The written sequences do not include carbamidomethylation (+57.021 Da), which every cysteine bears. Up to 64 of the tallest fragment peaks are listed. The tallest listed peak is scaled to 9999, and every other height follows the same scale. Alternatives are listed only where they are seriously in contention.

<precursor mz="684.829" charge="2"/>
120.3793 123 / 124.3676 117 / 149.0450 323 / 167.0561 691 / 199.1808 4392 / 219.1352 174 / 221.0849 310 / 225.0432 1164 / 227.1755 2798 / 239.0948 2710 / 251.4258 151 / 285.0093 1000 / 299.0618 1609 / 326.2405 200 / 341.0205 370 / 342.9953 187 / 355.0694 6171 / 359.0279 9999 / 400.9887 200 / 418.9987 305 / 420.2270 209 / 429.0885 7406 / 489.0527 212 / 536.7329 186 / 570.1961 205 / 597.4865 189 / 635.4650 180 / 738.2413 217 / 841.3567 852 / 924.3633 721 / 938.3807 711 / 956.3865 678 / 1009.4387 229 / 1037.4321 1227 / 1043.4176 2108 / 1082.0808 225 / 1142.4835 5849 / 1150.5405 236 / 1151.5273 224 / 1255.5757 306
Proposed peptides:
1. ILM(+15.99)EEM(+15.99)NKSNK	60%
2. none of these	40%
Observed mass: 1367.643 Da
Peak assignments: 199.1808: a2, 227.1755: b2, 1142.4835: y9, 1255.5757: y10

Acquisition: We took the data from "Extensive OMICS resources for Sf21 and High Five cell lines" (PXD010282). The study's record names Spodoptera frugiperda and Trichoplusia ni. Experimental condition: strain: High Five; material: cells; extract: tryptic peptides, high pH reversed-phase prefractionated; method: MaxQuant Andromeda peak list, HCD FTMS. Protease used: trypsin. The peak lists were processed by MaxQuant, which moves fragments of known charge to their 1+ m/z.